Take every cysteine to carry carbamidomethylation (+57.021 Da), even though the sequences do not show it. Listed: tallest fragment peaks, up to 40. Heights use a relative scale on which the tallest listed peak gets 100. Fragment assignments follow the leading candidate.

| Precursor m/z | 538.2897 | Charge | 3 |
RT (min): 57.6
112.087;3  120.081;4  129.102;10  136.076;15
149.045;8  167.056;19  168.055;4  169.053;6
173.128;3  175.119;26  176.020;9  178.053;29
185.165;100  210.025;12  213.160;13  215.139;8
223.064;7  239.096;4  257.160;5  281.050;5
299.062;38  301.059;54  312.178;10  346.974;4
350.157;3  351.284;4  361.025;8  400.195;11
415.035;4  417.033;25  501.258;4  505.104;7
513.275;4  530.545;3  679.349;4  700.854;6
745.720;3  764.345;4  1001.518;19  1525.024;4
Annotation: a2 (185.17) | y1 (175.12) | y8 (1001.52) | imm(Y) (136.08) | b2 (213.16) | int NER (400.20) | y11²⁺ (700.85) | y2-NH3 (257.16) | int LNER (513.28) | y5 (679.35) | y8²⁺ (501.26) | imm(R-NH3) (112.09)
Peptide: VLNERPPQNQYVR, strong, 90%
Modified residues: none | Theoretical neutral mass: 1611.8481 Da | Bonds covered: 4 of 12 | Protein's organism: Leishmania tarentolae | Stretches of unproven order: V1-L2, N3-R5, P6-Q8, N9-V12

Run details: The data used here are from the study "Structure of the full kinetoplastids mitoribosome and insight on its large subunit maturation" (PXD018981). Organisms in this study: Leishmania tarentolae and Trypanosoma cruzi cruzi. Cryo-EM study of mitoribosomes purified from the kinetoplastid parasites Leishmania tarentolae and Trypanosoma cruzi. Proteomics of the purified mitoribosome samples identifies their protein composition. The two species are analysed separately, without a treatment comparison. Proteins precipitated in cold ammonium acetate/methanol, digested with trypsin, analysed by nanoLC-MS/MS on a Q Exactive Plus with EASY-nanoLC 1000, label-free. The protein sample was treated with trypsin for digestion.